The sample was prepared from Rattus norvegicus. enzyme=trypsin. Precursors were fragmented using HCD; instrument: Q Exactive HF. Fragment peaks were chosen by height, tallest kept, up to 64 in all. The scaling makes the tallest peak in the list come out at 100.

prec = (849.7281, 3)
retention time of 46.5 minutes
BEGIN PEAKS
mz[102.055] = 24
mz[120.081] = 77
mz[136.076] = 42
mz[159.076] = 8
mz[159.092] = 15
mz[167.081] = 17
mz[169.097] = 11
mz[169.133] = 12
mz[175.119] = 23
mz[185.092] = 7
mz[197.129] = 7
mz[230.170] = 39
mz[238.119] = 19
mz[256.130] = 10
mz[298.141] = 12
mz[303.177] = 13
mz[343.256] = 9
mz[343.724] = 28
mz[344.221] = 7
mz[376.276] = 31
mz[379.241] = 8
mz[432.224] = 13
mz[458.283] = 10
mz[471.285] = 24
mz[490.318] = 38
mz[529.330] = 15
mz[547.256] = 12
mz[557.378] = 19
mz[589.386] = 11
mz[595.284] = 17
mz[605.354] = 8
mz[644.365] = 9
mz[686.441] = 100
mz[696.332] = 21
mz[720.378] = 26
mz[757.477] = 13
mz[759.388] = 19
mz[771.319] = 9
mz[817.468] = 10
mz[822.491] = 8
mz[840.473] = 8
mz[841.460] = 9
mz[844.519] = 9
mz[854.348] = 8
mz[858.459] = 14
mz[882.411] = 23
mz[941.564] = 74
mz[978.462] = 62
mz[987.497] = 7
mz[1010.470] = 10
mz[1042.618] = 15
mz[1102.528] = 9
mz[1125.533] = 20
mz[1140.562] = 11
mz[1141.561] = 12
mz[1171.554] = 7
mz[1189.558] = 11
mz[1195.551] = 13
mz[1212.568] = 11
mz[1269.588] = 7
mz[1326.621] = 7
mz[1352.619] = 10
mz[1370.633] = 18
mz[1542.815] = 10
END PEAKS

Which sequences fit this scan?
[+229.1629]-WIN[+0.9840]DVEDSYGQQWTYEQR (near certain, 99%)

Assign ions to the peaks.
102.055 (imm. E) | 136.076 (imm. Y) | 159.092 (imm. W) | 175.119 (y1) | 230.170 (tag ion) | 303.177 (y2) | 432.224 (y3) | 529.330 (b2) | 595.284 (y4) | 644.365 (b3) | 696.332 (y5) | 759.388 (b4) | 858.459 (b5) | 882.411 (y6) | 987.497 (b6) | 1010.470 (y7) | 1102.528 (b7) | 1171.554 (b8-H2O) | 1189.558 (b8) | 1195.551 (y9) | 1352.619 (b9)

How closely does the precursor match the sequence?
The error is +2.8 ppm relative to the theoretical m/z of 849.7257.